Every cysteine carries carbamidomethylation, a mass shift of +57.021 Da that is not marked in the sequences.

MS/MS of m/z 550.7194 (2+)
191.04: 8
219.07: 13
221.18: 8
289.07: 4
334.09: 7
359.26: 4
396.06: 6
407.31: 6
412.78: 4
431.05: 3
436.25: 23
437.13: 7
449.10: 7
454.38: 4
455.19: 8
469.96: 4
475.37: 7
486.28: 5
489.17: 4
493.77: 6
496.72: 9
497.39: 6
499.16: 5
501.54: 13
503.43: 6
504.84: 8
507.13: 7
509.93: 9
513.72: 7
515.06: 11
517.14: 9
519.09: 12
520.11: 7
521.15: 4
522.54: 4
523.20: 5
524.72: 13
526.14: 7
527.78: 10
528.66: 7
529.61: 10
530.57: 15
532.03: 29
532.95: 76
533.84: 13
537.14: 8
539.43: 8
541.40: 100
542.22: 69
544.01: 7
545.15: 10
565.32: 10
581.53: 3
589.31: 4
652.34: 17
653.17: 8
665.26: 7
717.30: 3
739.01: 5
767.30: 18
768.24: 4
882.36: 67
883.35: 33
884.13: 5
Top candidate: SMDDSEFNR [0.99]
Modified residues: none; Chemical formula: C43H65N13O19S; Calculated mass: 1099.4240 Da; Bond coverage: 5 of 8; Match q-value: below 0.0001; From protein: Large ribosomal subunit protein uL23 (rplW, A0A0U3FNA4)
Peaks accounted for: [(436.25, "y_3"), (565.32, "y_4"), (652.34, "y_5"), (767.30, "y_6"), (882.36, "y_7"), (219.07, "b_2"), (334.09, "b_3"), (449.10, "b_4"), (665.26, "b_6"), (431.05, "b_4-H2O"), (191.04, "a_2"), (541.40, "p-H2O²⁺"), (437.13, "y_3 13C"), (653.17, "y_5 13C"), (768.24, "y_6 13C"), (883.35, "y_7 13C")]

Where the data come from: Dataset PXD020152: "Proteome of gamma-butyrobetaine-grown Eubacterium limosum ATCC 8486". This one is from Eubacterium limosum. Recorded for this sample: strain: ATCC 8486; genome: CP019962.1; material: cells; treatment: gamma-butyrobetaine as growth substrate; dose: 50 mM; medium: defined anaerobic low salt medium. The sample was digested using trypsin. Instrument for these spectra: Orbitrap Fusion. Fragment tolerance: 0.5 m/z.